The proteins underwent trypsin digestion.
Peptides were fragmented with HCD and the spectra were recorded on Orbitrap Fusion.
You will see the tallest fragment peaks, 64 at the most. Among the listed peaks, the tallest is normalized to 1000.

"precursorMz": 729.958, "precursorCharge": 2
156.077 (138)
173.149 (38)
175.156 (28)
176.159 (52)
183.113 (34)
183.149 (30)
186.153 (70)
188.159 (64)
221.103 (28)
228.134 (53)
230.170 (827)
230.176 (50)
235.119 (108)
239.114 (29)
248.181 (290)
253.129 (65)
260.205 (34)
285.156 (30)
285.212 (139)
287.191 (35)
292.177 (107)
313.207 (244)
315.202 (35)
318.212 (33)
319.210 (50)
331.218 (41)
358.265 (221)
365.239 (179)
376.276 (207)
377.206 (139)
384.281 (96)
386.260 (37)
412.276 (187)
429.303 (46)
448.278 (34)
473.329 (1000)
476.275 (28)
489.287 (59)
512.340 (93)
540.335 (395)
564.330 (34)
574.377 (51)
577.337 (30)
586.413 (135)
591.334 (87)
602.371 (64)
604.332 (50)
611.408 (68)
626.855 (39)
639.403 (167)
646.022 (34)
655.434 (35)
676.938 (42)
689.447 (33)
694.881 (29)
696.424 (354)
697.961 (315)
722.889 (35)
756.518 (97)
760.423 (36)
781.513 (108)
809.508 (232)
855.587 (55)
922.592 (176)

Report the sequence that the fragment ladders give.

The precursor m/z of 729.958 at charge 2+ translates to a neutral mass of 1457.901 Da.

For the y series, read from the C-terminus and start from water plus a proton (19.018):
y1 376.276: +357.258 = K(+229.16)
y2 473.329: +97.053 = P
y3 586.413: +113.084 = L/I
y5 756.518: +170.105 = a gap, perhaps A + V, or G + L/I
y6 855.587: +99.069 = V
From the final y ion to the full peptide (MH+): 603.32 = an unread stretch

b fragments, read from the N-terminus, starting with one proton (1.007):
b1 377.206: +376.199 = M(+15.99) with the terminal +229.16
b2 476.275: +99.069 = V
b3 604.332: +128.057 = Q
b ion 760.423: +156.091 = a gap, perhaps R, or G + V

Joining the ladders at b 760.423 and y 756.518: 57.03 = G
Joining the ladders at b 760.423 and y 586.413: 113.08 = L/I

The matched sequence, [TMT6plex]-M[Oxidation]VQVGLLPK[TMT6plex], has a theoretical mass of 1457.905 Da. These steps cannot tell L from I.

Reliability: confident, 99%
Labelled peaks: 230.170 tag ion, 285.156 QVG internal, 358.265 y(1)-H2O, 376.276 y(1), 377.206 b(1), 412.276 b(2)-CH4SO, 448.278 a(2), 473.329 y(2), 476.275 b(2), 540.335 b(3)-CH4SO, 586.413 y(3), 604.332 b(3), 639.403 b(4)-CH4SO, 696.424 b(5)-CH4SO, 697.961 p-CH4SO²⁺, 756.518 y(5), 760.423 b(5), 809.508 b(6)-CH4SO, 855.587 y(6), 922.592 b(7)-CH4SO